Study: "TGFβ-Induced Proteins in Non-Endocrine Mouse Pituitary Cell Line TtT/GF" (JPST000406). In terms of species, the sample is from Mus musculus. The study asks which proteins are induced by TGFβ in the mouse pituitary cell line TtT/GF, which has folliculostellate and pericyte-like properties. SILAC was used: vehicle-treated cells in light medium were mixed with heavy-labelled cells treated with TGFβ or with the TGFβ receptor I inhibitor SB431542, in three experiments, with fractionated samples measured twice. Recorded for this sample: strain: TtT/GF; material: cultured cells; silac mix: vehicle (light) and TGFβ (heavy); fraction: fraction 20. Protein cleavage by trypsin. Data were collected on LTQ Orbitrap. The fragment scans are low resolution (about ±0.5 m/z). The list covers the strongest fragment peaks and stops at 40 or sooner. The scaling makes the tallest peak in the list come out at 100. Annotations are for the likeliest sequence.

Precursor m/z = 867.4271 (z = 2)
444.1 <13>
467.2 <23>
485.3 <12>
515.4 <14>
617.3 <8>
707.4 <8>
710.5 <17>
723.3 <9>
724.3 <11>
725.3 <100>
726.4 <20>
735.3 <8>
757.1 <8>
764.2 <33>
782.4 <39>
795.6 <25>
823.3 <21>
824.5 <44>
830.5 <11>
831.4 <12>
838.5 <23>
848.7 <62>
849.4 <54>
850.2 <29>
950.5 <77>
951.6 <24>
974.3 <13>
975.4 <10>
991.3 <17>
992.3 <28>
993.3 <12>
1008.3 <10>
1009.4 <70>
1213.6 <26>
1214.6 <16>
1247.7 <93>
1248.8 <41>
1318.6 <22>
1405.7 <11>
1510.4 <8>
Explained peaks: y4 = 515.4 | y6-H2O or b6-H2O = 707.4 | y6 or b6 = 725.3 | y13^2 = 735.3 | b7 = 782.4 | y7 = 838.5 | y9 or b9 = 1009.4 | y11 = 1213.6 | y11+i = 1214.6
Top candidate: YTQQGFGNLPIC[+57.0215]MAK[+6.0201]
Posterior probability: 99%
Modifications: carbamidomethylation on C12 and a heavy SILAC label on K15
Chemical formula: C70[13C]6H118N20O22S2
Precursor error: +1.4 ppm
Bonds covered: 5 of 14
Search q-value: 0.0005
Precursor neutral mass: 1732.840 Da